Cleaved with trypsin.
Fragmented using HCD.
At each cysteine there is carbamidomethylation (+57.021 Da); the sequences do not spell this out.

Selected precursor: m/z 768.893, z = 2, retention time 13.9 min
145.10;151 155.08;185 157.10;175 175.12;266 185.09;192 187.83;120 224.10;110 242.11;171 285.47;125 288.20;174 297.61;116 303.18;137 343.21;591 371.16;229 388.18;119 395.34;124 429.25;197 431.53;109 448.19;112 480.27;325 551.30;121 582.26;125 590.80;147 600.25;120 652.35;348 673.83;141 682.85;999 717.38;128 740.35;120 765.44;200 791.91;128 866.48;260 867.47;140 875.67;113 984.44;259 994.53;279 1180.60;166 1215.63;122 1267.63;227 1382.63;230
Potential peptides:
  TAPSGEQTLTAHPAR, probability 99%
PTMs: none
Chemical formula: C64H105N21O23
Monoisotopic mass: 1535.7692 Da
Matched intensity: 63%
Residues the ladder does not order: T1-A2, G5-E6, P13-A14
Annotated peaks: y1 +R (175.12), y3 +PA (343.21), y4 +H (480.27), y5 +A (551.30), y6 +T (652.35), y7 +L (765.44), y8 +T (866.48), y9 +Q (994.53), y11 +GE (1180.60), y11++ (590.80), y12 +S (1267.63), y13++ +P (682.85), b2-H2O (155.08), a2 (145.10), int(PS-CO) (157.10), int(PS) (185.09), int(PSG-H2O) (224.10), int(PSG) (242.11), int(PSGE) (371.16)